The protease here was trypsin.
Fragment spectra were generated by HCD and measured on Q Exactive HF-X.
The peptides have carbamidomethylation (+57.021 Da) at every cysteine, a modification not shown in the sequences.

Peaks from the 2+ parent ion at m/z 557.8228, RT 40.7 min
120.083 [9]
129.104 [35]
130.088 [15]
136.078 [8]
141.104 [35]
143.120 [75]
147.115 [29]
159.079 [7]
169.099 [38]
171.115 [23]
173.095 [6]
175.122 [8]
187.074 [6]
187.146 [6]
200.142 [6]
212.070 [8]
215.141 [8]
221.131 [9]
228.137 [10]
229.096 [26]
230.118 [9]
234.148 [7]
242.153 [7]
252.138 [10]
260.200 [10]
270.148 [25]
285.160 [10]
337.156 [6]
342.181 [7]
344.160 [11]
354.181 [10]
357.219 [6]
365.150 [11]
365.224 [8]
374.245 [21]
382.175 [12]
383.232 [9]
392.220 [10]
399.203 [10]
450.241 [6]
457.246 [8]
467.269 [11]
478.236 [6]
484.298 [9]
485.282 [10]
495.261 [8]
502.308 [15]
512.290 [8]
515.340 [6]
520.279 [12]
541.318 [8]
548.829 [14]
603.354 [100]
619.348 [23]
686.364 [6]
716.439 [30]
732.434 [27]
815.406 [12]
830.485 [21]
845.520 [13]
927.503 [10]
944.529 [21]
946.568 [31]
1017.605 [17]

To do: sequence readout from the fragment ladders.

A precursor at m/z 557.8228 with charge 2+ means a neutral mass of 1113.631 Da.

y fragments, read from the C-terminus, starting with one water and one proton (19.018):
y1 147.115: +128.097 = K
y2 260.200: +113.085 = L/I
y3 374.245: +114.045 = N
y4 502.308: +128.063 = Q
y5 603.354: +101.046 = T
y6 716.439: +113.085 = L/I
y7 830.485: +114.046 = N
y8 944.529: +114.044 = N
Remainder from the last y ion to MH+: 170.11 = a gap that could be A + V, or G + L/I

In the b series, reading runs from the N-terminus and begins at a proton (1.007):
b2 171.115: +170.108 = a gap that could be A + V, or G + L/I
b3 285.160: +114.045 = N
b4 399.203: +114.043 = N
b5 512.290: +113.087 = L/I

Putting the steps together: [gap 170.108]NNLTQNLK. This is not a full sequence. Any L could be I.

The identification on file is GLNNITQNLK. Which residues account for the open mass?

GL weighs 170.106, for the gap of 170.108.
The peptide's calculated mass is 1113.614 Da.

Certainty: 99%
Fragment annotation: 147.115 y1, 260.200 y2, 374.245 y3, 502.308 y4, 603.354 y5, 716.439 y6, 830.485 y7, 944.529 y8, 171.115 b2, 285.160 b3, 399.203 b4, 512.290 b5, 129.104 y1-H2O, 130.088 y1-NH3, 357.219 y3-NH3, 484.298 y4-H2O, 485.282 y4-NH3, 927.503 y8-NH3, 382.175 b4-NH3, 495.261 b5-NH3, 143.120 a2, 187.146 int IT-CO, 200.142 int LN-CO, 215.141 int IT, 228.137 int LN, 229.096 int NN, 230.118 int TQ, 342.181 int LNN, 344.160 int TQN, 457.246 int NITQ